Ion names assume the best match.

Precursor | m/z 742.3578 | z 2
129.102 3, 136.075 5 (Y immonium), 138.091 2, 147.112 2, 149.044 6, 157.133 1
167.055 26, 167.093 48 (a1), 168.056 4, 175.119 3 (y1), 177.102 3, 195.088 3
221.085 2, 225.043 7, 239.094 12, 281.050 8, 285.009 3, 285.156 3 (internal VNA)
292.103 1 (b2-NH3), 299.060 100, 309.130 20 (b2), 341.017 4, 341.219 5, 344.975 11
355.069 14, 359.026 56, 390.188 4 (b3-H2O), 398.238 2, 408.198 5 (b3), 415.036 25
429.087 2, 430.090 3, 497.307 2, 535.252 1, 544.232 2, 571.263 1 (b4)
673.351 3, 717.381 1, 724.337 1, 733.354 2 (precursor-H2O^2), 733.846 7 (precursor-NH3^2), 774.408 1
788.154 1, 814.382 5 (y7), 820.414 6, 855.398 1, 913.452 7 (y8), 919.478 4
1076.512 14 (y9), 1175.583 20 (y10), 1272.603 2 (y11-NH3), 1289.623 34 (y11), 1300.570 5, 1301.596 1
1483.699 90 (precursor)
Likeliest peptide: H[+57.0215]NVYVNAGFYSR (0.80); or [+57.0215]-HNVYVNAGFYSR (0.10)
The site of the modification is ambiguous.
Protein match: TonB-dependent Receptor Plug Domain (SAMN05444388_10978, A0A1M5S0F2)
Protein positions: 644-655
Taxon: Flavobacterium johnsoniae
Precursor neutral mass: 1482.701 Da

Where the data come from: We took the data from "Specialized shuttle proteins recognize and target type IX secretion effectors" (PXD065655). This one is from Flavobacterium johnsoniae. The sample: strain: CJ1827 (streptomycin-resistant derivative of ATCC 17061); material: cell lysate; medium: Casitone Yeast Extract (CYE); extract: anti-GFP co-immunoprecipitation after DSSO cross-linking. For digestion, trypsin was used. Recorded on Q Exactive Plus. Charge deconvolution was applied to those fragments whose charge was readable.